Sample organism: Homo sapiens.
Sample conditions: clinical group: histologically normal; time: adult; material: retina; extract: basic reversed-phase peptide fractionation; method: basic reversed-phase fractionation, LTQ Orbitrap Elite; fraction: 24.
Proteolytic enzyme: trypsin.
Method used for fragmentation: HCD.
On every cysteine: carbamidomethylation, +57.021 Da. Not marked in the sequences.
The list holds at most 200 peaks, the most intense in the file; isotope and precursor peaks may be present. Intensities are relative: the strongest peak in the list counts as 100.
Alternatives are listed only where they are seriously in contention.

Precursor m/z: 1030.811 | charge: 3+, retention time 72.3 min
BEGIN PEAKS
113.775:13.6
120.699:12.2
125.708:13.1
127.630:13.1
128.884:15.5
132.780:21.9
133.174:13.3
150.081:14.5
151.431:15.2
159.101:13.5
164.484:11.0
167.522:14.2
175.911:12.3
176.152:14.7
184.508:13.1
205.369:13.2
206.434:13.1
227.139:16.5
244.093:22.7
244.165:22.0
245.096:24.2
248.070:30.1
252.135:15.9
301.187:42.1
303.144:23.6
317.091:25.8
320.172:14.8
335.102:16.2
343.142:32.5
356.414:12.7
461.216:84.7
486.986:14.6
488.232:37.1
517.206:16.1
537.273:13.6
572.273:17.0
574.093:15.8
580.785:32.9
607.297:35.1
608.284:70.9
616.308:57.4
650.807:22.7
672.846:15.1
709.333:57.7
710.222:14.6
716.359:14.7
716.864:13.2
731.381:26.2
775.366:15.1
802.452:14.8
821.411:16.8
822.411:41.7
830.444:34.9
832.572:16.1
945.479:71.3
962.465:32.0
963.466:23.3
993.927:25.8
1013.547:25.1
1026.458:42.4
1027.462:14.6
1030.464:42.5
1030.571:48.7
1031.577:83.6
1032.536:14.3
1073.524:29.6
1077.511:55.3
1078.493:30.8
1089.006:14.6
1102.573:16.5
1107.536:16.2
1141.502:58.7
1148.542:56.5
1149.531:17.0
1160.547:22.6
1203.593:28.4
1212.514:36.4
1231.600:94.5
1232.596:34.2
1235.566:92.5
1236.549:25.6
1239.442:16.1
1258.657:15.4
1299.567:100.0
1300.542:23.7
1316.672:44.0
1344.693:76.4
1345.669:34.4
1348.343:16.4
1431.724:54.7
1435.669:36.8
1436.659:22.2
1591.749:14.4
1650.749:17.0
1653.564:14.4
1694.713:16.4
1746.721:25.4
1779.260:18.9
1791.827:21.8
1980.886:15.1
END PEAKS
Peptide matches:
1. YRLPSNVDQSALSCSLSADGM(ox)LTFCGPK - 0.99
Modified residues: oxidation on M21; Chemical formula: C130H208N36O45S3; Intensity explained: 55%; Cleavages seen: 20 of 27; Protein match: Alpha-crystallin A chain (CRYAA, P02489); Position in protein: 118-145; Taxon: Homo sapiens; Order not shown by the fragments: Y1-R2, L3-N6, S15-L16, G20-M21, P27-K28
Explained peaks: [(1299.567, "y12"), (1231.600, "b11"), (1235.566, "y12-CH4SO"), (461.216, "y4"), (1344.693, "b12"), (945.479, "b8"), (608.284, "y5"), (1141.502, "y10"), (709.333, "y6"), (616.308, "b11^2+"), (1148.542, "y11-CH4SO"), (1431.724, "b13"), (1026.458, "y9"), (301.187, "y3"), (822.411, "y7"), (1212.514, "y11"), (607.297, "b11-H2O^2+"), (830.444, "b7"), (1232.596, "b11 M+1"), (580.785, "b10^2+"), (248.070, "int(SC)"), (1073.524, "b9"), (731.381, "b6"), (317.091, "int(SCS-H2O)"), (1746.721, "y16"), (303.144, "b2-NH3"), (244.093, "int(DQ)"), (1160.547, "b10"), (244.165, "y2"), (572.273, "b10-NH3^2+"), (227.139, "y2-NH3"), (335.102, "int(SCS)"), (672.846, "b12^2+"), (802.452, "a7"), (320.172, "b2"), (716.359, "b13^2+"), (1027.462, "y9 M+1"), (1591.749, "b14"), (537.273, "b9^2+"), (716.864, "b13^2+ M+1")]